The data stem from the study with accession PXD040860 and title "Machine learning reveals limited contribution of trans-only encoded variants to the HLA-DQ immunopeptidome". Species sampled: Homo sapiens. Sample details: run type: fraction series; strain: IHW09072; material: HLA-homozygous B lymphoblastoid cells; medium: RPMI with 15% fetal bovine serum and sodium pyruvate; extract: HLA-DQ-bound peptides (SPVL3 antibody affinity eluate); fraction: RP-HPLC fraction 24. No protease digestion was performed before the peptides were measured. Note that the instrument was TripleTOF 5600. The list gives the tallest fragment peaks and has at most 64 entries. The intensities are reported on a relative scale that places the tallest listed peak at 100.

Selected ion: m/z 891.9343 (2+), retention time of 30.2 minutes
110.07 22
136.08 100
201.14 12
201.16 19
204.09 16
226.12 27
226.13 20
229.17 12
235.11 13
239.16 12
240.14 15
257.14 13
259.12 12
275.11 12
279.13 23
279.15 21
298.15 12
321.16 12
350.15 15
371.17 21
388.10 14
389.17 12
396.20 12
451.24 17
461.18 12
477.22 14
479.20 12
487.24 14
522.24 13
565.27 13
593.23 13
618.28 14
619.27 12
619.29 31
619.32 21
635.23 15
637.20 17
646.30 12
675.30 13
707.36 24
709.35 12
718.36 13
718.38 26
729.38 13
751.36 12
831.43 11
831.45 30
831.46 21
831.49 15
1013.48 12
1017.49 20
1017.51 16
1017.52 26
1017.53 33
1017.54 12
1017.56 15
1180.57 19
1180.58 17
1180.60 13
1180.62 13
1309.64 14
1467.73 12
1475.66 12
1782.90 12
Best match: ISDGTEYWIVRNSWG (0.99)
Precursor error: +9.4 ppm; Cleavages seen: 7 of 14; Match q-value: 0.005; Protein: Cathepsin Z (CTSZ, Q9UBR2); Protein positions: 250-264; Organism: Homo sapiens; Observed mass: 1781.854 Da; Stretches of unproven order: I1-D3, G4-T5, R11-G15
Peak annotations:
| m/z | ion |
|---|---|
| 298.15 | b3-H2O |
| 619.29 | y5 |
| 646.30 | y10-H2O^2+ |
| 709.35 | b12-NH3^2+ |
| 718.36 | y6 |
| 831.45 | y7 |
| 1017.53 | y8 |
| 1180.58 | y9 |
| 1309.64 | y10 |
| 1467.73 | y12 |